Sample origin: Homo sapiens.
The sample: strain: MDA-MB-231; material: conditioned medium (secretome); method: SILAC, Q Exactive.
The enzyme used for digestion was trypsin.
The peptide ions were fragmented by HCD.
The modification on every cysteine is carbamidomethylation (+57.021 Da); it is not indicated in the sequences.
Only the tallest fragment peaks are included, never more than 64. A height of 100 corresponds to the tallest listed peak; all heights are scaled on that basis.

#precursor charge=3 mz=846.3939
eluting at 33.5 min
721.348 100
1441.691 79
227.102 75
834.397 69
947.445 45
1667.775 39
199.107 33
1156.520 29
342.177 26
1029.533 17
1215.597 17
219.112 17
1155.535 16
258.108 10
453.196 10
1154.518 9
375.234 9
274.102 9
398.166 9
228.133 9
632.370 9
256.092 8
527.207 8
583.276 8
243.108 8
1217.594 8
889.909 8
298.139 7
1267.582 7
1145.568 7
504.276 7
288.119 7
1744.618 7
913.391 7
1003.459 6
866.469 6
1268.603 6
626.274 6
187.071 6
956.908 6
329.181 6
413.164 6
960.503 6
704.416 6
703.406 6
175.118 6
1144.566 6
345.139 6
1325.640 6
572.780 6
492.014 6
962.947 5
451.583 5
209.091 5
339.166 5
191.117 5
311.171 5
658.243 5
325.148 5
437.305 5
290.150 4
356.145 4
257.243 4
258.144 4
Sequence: VAGESAEPEPEPEADYYAKEVTR - very high, 99%
Monoisotopic mass: 2536.1605 Da | Error: -0.3 ppm | Matched intensity: 74% | Backbone bonds with an ion: 13 of 22 | Source protein: Transforming growth factor beta-1 proprotein (TGFB1, P01137) | Observed mass: 2536.160 Da | Order taken from the database: V1-G3, E4-E7, P8-E9, P10-E11, P12-E13, V21-T22
Assignments: 175.12 is y1, 375.23 is y3, 504.28 is y4, 632.37 is y5, 703.41 is y6, 866.47 is y7, 1029.53 is y8, 1144.57 is y9, 572.78 is y9^2, 1215.60 is y10, 1441.69 is y12, 721.35 is y12^2, 1667.78 is y14, 834.40 is y14^2, 947.45 is y16^2, 228.13 is b3, 889.91 is y15-18^2, 1003.46 is y17-17^2, 339.17 is b4-18, 626.27 is b7-18, 187.07 is internal-GE, 199.11 is internal-EP-28, 209.09 is internal-EP-18, 227.10 is internal-EP, 256.09 is internal-GES-18, 258.11 is internal-AGE, 258.14 is internal-KE, 274.10 is internal-GES, 288.12 is internal-ESA, 298.14 is internal-AEP, 311.17 is internal-AKE-18, 329.18 is internal-AKE, 345.14 is internal-AGES, 356.15 is internal-EPE, 413.16 is internal-PEAD, 453.20 is internal-EPEP, 1145.57 is y9 13C